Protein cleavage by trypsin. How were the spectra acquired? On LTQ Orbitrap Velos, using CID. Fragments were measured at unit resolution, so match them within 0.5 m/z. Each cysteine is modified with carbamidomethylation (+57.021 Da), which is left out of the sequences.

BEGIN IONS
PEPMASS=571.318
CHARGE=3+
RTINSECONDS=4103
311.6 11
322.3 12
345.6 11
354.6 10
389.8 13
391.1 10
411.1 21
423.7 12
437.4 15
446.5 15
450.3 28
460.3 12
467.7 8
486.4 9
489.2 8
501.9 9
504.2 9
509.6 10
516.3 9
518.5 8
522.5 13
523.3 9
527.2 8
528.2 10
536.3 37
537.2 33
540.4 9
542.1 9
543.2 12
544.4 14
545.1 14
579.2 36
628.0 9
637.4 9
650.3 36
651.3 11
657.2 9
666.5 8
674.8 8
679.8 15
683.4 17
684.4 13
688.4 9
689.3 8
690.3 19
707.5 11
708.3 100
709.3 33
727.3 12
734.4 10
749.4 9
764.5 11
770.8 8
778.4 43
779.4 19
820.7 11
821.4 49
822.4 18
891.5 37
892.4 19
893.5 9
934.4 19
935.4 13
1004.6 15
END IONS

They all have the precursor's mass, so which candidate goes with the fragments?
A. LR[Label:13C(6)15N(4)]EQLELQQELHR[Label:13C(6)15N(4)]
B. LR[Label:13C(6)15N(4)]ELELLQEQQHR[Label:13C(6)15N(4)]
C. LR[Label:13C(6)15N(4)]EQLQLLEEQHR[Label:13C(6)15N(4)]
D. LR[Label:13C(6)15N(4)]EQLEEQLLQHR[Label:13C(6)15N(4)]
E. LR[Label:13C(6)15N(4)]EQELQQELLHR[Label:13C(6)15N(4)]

Answer C: LR[Label:13C(6)15N(4)]EQLQLLEEQHR[Label:13C(6)15N(4)]. The b and y ions that match come to 11 for A, 7 for B, 17 for C, 9 for D and 9 for E.

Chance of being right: 0.99
Assignments: y3 450.3; y4 579.2; y5 708.3; y6 821.4; y6 2+ 411.1; y7 934.4; y7 2+ 467.7; b5 650.3; b6 778.4; b6 2+ 389.8; b7 891.5; b7 2+ 446.5; b8 1004.6; b12 2+ 764.5; y5-H2O 690.3; b5 iso1 651.3; y5 iso1 709.3; b6 iso1 779.4; y6 iso1 822.4; b7 iso1 892.4; y7 iso1 935.4